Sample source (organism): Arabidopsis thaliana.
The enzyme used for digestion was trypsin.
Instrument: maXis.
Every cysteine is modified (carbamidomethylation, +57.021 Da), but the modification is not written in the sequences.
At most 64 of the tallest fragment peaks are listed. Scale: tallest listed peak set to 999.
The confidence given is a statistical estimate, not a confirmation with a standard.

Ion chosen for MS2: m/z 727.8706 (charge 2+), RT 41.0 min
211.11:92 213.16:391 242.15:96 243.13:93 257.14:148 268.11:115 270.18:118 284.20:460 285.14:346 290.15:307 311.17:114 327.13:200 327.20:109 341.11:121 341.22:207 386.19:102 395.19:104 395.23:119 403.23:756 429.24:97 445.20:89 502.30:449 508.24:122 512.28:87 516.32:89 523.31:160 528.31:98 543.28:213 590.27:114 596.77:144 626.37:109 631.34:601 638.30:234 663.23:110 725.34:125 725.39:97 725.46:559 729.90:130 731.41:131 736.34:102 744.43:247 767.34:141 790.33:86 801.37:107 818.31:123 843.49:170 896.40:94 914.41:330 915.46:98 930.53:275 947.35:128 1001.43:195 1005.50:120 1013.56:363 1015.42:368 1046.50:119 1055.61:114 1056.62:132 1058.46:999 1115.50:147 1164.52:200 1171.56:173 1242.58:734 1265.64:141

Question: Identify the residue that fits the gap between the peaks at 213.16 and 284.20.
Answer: A difference of 71.04 is observed; it matches alanine (A), residue mass 71.04.

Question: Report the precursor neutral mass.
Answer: 1453.727 Da; that is (m/z − 1.00728) times 2.

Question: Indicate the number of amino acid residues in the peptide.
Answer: 14 residues in total.

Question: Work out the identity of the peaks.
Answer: 213.16 [b2]; 284.20 [b3]; 341.22 [VALG internal]; 638.30 [y6]; 767.34 [y7]; 896.40 [y8-H2O]; 914.41 [y8]; 1001.43 [y9]; 1058.46 [y10]; 1171.56 [y11]; 1242.58 [y12]

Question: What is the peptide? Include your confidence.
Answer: IVALGSFESSDTTK (very strong)

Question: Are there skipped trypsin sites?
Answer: Zero missed sites.

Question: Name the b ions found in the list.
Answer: b2 and b3.

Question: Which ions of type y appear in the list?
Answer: y6, y7, y8, y9, y10, y11 and y12.